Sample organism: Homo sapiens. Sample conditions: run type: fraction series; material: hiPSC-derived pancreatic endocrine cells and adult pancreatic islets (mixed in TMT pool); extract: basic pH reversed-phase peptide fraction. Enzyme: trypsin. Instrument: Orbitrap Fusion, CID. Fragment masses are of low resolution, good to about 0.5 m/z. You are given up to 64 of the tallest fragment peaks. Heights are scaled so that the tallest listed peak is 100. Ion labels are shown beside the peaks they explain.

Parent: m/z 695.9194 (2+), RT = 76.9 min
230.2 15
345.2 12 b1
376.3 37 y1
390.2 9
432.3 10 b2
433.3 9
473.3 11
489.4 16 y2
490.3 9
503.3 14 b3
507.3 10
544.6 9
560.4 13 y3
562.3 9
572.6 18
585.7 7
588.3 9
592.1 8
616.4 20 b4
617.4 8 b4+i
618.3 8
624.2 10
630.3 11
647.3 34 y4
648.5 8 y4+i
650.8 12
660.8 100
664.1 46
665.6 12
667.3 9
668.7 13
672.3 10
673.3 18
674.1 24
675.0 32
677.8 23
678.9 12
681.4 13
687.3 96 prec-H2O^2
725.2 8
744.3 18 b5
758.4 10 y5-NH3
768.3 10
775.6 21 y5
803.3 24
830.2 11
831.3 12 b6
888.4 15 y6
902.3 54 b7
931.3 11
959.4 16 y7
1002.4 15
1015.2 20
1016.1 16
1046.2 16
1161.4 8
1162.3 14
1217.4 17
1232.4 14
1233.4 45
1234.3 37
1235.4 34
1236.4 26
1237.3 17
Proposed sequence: (tmt)-DSALQSALK(tmt) (0.99)
Monoisotopic mass: 1389.8233 Da; Precursor error: +0.7 ppm; Protein: Pentatricopeptide repeat-containing protein 1, mitochondrial (PTCD1, O75127); Position in protein: 225-233; Species: Homo sapiens